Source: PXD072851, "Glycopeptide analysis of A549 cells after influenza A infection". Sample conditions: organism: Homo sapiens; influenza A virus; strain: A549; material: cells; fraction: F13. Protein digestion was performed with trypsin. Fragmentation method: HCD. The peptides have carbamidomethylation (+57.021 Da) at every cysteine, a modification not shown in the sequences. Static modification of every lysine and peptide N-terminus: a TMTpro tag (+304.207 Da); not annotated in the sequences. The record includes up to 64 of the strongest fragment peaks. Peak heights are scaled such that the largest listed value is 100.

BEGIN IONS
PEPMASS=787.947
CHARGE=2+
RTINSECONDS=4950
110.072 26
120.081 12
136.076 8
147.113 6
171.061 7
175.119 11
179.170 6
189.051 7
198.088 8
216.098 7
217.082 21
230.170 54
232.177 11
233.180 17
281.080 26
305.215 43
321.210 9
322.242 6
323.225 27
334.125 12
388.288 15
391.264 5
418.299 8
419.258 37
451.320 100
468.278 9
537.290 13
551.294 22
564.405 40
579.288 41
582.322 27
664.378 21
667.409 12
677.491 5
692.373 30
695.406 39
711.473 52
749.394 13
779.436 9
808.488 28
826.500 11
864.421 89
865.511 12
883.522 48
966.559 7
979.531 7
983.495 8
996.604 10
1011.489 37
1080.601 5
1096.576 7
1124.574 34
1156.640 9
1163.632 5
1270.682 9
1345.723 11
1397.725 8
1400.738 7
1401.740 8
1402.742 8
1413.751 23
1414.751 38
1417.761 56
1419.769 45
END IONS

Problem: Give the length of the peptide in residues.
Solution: It has 8 residues.

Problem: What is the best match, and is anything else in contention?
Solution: NCIGDFLK (confidence 99%)

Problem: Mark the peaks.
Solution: immonium F 120.081; whole tag 305.215; a1+ 391.264; b1+ 419.258; y1+ 451.320; a2+ 551.294; y2+ 564.405; b2+ 579.288; a3+ 664.378; b3+ 692.373; y3+ 711.473; b4+ 749.394; precursor-NH3++ 779.436; y4-H2O+ 808.488; y4+ 826.500; b5+ 864.421; y5-H2O+ 865.511; y5+ 883.522; a6+ 983.495; y6+ 996.604; b6+ 1011.489; a7+ 1096.576; b7+ 1124.574; y7+ 1156.640

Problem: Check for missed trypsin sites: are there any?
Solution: No.

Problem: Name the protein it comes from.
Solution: Cullin-associated NEDD8-dissociated protein 1 (CAND1, Q86VP6, Homo sapiens), residues 1006 to 1013.

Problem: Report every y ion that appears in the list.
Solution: y1, y2, y3, y4, y5, y6 and y7.